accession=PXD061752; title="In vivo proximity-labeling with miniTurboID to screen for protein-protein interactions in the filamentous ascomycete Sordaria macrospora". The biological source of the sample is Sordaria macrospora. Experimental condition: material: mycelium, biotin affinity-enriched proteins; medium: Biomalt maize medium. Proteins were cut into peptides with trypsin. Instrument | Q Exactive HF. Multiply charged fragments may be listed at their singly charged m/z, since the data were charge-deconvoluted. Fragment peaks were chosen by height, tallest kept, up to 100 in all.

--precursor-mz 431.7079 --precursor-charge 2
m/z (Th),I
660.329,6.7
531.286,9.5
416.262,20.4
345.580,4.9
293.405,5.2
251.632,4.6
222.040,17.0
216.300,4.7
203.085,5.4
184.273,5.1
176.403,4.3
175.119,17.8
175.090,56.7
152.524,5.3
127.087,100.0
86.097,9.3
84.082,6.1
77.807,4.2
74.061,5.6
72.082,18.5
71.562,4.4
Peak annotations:
175.119	y1 +R
416.262	y4 +AAV
531.286	y5 +D
660.329	y6 +E
203.085	b2 +AM
175.090	a2
72.082	imm. V
Peptide call: AMEDAAVR
Match confidence: near certain
Alternative assignments: none
Elemental formula: C34H59N11O13S | Monoisotopic mass: 861.4015 Da | Precursor error: -0.2 ppm | Bonds covered: 4 of 7 | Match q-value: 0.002 | Measured neutral mass: 861.401 Da